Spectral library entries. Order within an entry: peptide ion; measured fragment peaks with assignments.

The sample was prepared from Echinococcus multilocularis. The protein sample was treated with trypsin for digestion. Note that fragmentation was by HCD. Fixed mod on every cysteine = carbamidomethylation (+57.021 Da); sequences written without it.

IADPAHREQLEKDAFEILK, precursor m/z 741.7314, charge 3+
157.134 : 50% (a2)
175.120 : 14%
185.128 : 48% (b2)
201.124 : 12%
215.687 : 17%
215.714 : 31%
242.186 : 12% (y2-H2O)
243.080 : 11%
249.160 : 36%
260.107 : 22%
260.197 : 51% (y2)
277.155 : 17%
300.155 : 38% (b3)
302.647 : 29%
348.194 : 13%
373.281 : 21% (y3)
389.149 : 17%
462.244 : 10%
481.244 : 11%
503.291 : 23%
509.757 : 12% (b9++)
588.321 : 23%
591.286 : 14%
602.808 : 14%
618.320 : 11%
642.016 : 73% (y16+++)
680.351 : 17% (y17+++)
680.694 : 11%
704.033 : 14% (y18+++)
704.371 : 25% (y18+++ 13C)
715.373 : 28%
719.361 : 13% (int PAHREQ)
720.436 : 20% (y6)
752.373 : 11% (b13++)
770.878 : 20%
776.383 : 33%
788.417 : 14%
801.409 : 25%
809.929 : 12% (y13++)
816.420 : 25%
817.436 : 11% (y7-H2O)
818.928 : 15%
820.406 : 12%
832.441 : 21%
832.925 : 46%
833.912 : 23%
834.403 : 12%
835.454 : 32% (y7)
869.934 : 15%
875.460 : 16%
878.469 : 18% (y14++)
889.457 : 17%
890.444 : 16% (b8)
913.991 : 12% (y15++)
925.951 : 31% (b16++)
944.501 : 12%
949.412 : 12%
961.491 : 30%
962.515 : 100% (y16++)
982.489 : 21% (b17++)
1020.020 : 14% (y17++)
1055.552 : 15% (y18++)
1204.585 : 19%
1393.668 : 12%
Est. probability: 99%

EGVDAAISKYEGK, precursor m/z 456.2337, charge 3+
102.055 : 21% (a1)
110.072 : 25%
115.087 : 11% (int AA-CO)
120.081 : 29%
129.102 : 100% (y1-H2O)
130.086 : 12% (y1-NH3)
136.076 : 19% (immonium Y)
141.066 : 16%
143.082 : 7% (int AA)
147.113 : 21% (y1)
157.097 : 7% (int GV)
157.134 : 30% (int AI-CO)
159.077 : 44% (a2)
169.061 : 30% (b2-H2O)
169.097 : 8%
173.129 : 8% (int IS-CO)
175.119 : 21%
185.129 : 7% (int AI)
186.124 : 12% (y2-H2O)
187.071 : 70% (b2)
187.108 : 10% (y2-NH3)
199.180 : 21%
201.124 : 12% (int IS)
204.134 : 44% (y2)
213.087 : 9%
215.103 : 10% (int VD)
216.134 : 18% (int SK)
227.112 : 10%
227.176 : 7%
235.120 : 16%
240.134 : 38%
258.109 : 49% (int DAA)
268.129 : 16% (b3-H2O)
302.648 : 22%
315.164 : 14% (y3-H2O)
333.176 : 11% (y3)
337.151 : 8%
356.187 : 12% (y6++)
383.158 : 16% (b4-H2O)
412.729 : 18% (y7++)
448.245 : 25% (y8++)
448.756 : 12%
454.192 : 9% (b5-H2O)
470.236 : 8%
483.767 : 16% (y9++)
496.240 : 29% (y4)
497.803 : 9%
501.270 : 15%
508.243 : 9% (int SKYE)
518.311 : 18%
527.258 : 27%
532.280 : 7% (y10-H2O++)
541.278 : 30% (y10++)
598.325 : 7%
624.337 : 13% (y5)
626.328 : 8%
631.392 : 10%
685.384 : 12%
693.355 : 11% (y6-H2O)
711.365 : 80% (y6)
759.489 : 12%
760.494 : 13%
824.458 : 23% (y7)
895.488 : 11% (y8)
Est. probability: 99%

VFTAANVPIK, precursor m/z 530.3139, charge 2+
74.061 : 2% (immonium T)
84.045 : 4%
84.081 : 7% (immonium K-NH3)
86.092 : 3%
86.097 : 38% (immonium L/I)
104.053 : 2%
110.072 : 4%
120.081 : 100% (immonium F)
129.102 : 13% (y1-H2O)
130.087 : 9% (y1-NH3)
133.043 : 3%
136.076 : 10%
143.118 : 12%
145.097 : 6% (int TA-CO)
147.113 : 19% (y1)
155.081 : 4% (int TA-H2O)
158.093 : 4% (int AN-CO)
171.113 : 3%
173.092 : 4% (int TA)
175.119 : 6%
176.107 : 4%
183.149 : 8% (int PI-CO)
185.165 : 20%
186.088 : 6% (int AN)
199.181 : 4%
201.124 : 3%
204.134 : 4%
211.144 : 9% (int PI)
213.160 : 11%
219.149 : 69% (a2)
221.129 : 4% (int FT-CO)
231.113 : 3% (int FT-H2O)
247.144 : 18% (b2)
249.124 : 4% (int FT)
257.124 : 4% (int AAN)
260.197 : 4% (y2)
285.156 : 3% (int ANV)
302.625 : 4%
302.667 : 8%
330.181 : 4% (b3-H2O)
339.239 : 2% (y3-H2O)
348.192 : 3% (b3)
357.249 : 66% (y3)
358.172 : 8% (int TAAN)
373.180 : 2%
412.220 : 3%
429.244 : 3%
439.229 : 3%
440.212 : 4%
456.316 : 4% (y4)
457.240 : 6%
471.773 : 8% (y9-H2O++)
570.359 : 5% (y5)
583.328 : 3%
586.297 : 3% (b6-H2O)
619.306 : 5%
641.398 : 14% (y6)
685.362 : 3% (b7-H2O)
712.433 : 12% (y7)
733.385 : 5%
813.483 : 21% (y8)
823.463 : 7%
827.406 : 3%
846.472 : 5%
Est. probability: 99%